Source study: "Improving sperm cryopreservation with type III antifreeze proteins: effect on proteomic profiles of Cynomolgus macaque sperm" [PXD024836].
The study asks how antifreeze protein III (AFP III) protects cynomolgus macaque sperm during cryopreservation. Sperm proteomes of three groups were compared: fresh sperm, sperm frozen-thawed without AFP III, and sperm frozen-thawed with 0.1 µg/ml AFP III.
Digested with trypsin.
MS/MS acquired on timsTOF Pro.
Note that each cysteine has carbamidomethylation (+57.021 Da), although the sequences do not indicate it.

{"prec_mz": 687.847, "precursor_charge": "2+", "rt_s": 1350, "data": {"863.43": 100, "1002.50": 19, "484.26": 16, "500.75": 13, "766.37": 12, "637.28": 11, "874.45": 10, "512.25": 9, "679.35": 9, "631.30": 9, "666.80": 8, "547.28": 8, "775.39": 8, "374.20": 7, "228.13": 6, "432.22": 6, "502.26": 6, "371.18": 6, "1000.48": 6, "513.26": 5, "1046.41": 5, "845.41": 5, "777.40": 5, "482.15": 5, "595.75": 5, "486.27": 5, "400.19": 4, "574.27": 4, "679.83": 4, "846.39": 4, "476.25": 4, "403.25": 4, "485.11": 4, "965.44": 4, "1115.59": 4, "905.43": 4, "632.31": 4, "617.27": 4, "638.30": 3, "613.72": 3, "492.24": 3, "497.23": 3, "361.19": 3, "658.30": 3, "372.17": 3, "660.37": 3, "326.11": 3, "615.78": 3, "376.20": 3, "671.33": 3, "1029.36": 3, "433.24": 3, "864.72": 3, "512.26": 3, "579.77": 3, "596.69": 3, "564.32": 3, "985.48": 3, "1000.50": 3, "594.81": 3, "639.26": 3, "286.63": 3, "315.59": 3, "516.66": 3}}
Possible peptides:
  LNFHPSYNINR [very high]
Mods: none
Molecular formula: C62H91N19O17
Monoisotopic mass: 1373.6840 Da
Intensity explained: 40%
Neutral mass: 1373.679 Da
Residues the ladder does not order: Y7-R11
Labelled peaks: 863.43 (y_7+), 500.75 (y_8++), 766.37 (y_6+), 679.35 (y_5+), 631.30 (y_10++), 228.13 (b_2+), 432.22 (y_7++), 845.41 (y_7-H2O+), 574.27 (y_9++), 492.24 (y_8-NH3++), 512.26 (b_4+), 1000.50 (y_8+)